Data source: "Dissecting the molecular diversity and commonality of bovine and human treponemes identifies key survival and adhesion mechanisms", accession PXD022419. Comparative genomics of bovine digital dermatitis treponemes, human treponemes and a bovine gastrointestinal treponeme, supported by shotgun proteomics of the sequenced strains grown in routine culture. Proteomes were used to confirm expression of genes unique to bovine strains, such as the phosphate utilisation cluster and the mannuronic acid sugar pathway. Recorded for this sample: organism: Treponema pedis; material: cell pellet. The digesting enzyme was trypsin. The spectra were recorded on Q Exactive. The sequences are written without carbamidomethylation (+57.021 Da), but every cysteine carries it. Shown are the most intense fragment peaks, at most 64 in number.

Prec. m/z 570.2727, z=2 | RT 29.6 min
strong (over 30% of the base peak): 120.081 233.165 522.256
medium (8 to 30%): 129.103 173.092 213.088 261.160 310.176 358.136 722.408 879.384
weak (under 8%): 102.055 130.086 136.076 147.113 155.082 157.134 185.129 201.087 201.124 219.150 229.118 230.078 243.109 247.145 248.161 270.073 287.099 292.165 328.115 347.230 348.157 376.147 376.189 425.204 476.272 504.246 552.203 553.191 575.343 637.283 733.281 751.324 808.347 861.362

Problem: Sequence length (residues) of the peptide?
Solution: The peptide has 10 residues.

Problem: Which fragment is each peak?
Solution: [(147.113, "y1"), (310.176, "y2"), (425.204, "y3"), (522.256, "y4"), (637.283, "y5"), (751.324, "y6"), (808.347, "y7"), (879.384, "y8"), (261.160, "b2"), (129.103, "y1-H2O"), (130.086, "y1-NH3"), (292.165, "y2-H2O"), (504.246, "y4-H2O"), (233.165, "a2"), (157.134, "int(IA-CO)"), (185.129, "int(IA)"), (213.088, "int(DP)"), (230.078, "int(ND)"), (243.109, "int(AGN)"), (287.099, "int(GND)"), (328.115, "int(DPD)"), (358.136, "int(AGND)"), (120.081, "immonium F"), (136.076, "immonium Y")]

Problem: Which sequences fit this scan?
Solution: FIAGNDPDYK
Certainty: 99%

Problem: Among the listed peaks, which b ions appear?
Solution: b2.